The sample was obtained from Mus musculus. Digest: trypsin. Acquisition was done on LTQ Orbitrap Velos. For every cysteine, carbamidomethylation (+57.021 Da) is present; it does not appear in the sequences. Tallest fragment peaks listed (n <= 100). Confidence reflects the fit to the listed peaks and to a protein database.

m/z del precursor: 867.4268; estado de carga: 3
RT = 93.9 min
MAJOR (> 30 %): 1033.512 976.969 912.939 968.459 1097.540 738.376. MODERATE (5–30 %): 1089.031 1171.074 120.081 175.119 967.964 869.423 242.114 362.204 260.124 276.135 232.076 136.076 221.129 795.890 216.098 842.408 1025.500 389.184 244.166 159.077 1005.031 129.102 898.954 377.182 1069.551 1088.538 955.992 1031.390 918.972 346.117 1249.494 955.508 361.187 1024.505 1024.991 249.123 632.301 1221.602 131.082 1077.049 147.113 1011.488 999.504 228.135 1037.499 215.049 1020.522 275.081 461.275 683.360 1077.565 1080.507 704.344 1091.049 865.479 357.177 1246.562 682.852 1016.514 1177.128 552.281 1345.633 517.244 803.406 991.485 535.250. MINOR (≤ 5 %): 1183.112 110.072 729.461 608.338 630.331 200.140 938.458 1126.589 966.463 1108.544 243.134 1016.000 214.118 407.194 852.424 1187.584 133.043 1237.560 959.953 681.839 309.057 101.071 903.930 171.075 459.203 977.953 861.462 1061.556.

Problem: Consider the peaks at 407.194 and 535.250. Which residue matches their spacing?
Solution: Here the gap is 128.056, a match for glutamine (Q) with its residue mass of 128.059.

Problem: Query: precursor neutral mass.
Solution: From (m/z − 1.00728) × 3 we get 2599.259 Da.

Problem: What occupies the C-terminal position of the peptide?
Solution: It is arginine (R).

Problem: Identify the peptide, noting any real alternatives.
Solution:
1. SATFQIQSFDIVCSPVWTSRDR: confident

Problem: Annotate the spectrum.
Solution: 101.07 [imm(Q)], 120.08 [imm(F)], 131.08 [a2], 133.04 [imm(C(cam))], 159.08 [b2], 175.12 [y1], 216.10 [internal QS], 221.13 [internal TF-CO], 242.11 [b3-H2O], 249.12 [internal TF], 260.12 [b3], 276.14 [internal FQ], 377.18 [internal TFQ], 389.18 [b4-H2O], 407.19 [b4], 517.24 [b5-H2O], 535.25 [b5], 552.28 [y9++], 630.33 [b6-H2O], 632.30 [y10++], 681.84 [y11++], 738.38 [y12++], 795.89 [y13++], 869.42 [y14++], 903.93 [y15-H2O++], 912.94 [y15++], 967.96 [y16-H2O++], 968.46 [y16-NH3++], 976.97 [y16++], 999.50 [y8-NH3], 1024.51 [y17-H2O++], 1024.99 [y17-NH3++], 1025.50 [y17-NH3++ isotope], 1033.51 [y17++], 1088.54 [y18-H2O++], 1089.03 [y18-NH3++], 1097.54 [y18++], 1171.07 [y19++], 1221.60 [y20++], 1246.56 [y10-NH3], 1345.63 [y11-NH3]

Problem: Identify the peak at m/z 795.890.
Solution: m/z 795.890, ion y13++, the last 13 residues (DIVCSPVWTSRDR), charge 2+.